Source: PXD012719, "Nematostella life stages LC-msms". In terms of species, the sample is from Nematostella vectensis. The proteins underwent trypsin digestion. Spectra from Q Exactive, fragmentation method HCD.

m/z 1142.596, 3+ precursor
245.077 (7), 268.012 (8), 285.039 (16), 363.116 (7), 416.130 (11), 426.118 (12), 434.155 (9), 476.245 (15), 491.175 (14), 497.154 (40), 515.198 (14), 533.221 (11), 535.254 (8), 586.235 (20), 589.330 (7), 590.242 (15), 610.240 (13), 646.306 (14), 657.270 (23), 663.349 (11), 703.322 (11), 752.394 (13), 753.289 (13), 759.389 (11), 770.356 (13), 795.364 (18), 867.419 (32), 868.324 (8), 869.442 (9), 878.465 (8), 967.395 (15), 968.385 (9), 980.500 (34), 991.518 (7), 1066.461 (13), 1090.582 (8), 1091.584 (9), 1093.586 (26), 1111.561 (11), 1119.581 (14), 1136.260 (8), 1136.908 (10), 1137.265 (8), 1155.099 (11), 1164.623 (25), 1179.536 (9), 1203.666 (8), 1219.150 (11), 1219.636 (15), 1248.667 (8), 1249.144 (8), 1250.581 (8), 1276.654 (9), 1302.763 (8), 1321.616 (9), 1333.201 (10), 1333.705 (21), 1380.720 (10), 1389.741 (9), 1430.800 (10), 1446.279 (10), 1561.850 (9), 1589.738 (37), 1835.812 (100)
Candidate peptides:
1) MAC[Carbamidomethyl]AVLLLDKAPTFHH[Carbamidomethyl]M[Oxidation]QVLVNTVKQEMK (tentative)
Neutral mass: 3424.766 Da
Fragment ions:
mz,ion
363.116,b3
434.155,b4
533.221,b5
535.254,y4
646.306,b6
663.349,y5
759.389,b7
1111.561,y18-H2O 2+
1136.908,p-NH3 3+